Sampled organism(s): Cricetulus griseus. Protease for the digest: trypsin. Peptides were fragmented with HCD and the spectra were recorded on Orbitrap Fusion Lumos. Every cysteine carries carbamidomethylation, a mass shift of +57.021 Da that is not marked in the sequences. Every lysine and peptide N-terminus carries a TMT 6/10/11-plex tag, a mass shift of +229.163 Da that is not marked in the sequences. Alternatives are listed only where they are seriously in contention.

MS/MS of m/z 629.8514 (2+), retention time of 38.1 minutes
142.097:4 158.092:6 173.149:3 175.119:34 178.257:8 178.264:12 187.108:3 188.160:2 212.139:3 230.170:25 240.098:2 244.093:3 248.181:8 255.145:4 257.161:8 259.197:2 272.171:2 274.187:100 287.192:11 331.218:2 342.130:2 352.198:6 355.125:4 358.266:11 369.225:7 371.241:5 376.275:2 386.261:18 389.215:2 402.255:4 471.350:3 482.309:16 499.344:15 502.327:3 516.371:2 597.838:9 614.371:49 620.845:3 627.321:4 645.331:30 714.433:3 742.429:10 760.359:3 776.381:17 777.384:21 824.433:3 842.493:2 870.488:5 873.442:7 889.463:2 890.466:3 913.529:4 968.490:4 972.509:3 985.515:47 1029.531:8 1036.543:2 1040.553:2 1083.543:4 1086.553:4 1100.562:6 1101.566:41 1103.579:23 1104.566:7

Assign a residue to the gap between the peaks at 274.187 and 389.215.
The gap is 115.028, which matches aspartate (D), residue mass 115.027.

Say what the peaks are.
274.187 (y2) | 614.371 (b4) | 985.515 (b7) | 175.119 (y1) | 645.331 (y5) | 230.170 (tag ion) | 386.261 (b2) | 499.344 (b3) | 358.266 (a2) | 287.192 (b1) | 742.429 (b5) | 257.161 (y2-NH3) | 873.442 (y7) | 158.092 (y1-NH3) | 870.488 (b6) | 627.321 (y5-H2O) | 968.490 (b7-NH3) | 972.509 (y8) | 714.433 (a5) | 760.359 (y6) | 620.845 (parent-H2O++) | 244.093 (internal DQ) | 471.350 (a3) | 259.197 (a1) | 842.493 (a6) | 389.215 (y3)

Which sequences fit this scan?
1) GVLDQQDVR (99%)
Looks chimeric with: TAVCDIPPR/2 at m/z 629.34, with 272.171 (y2) | 369.225 (y3) | 402.255 (b2) | 482.309 (y4) | 776.381 (b5) | 889.463 (b6)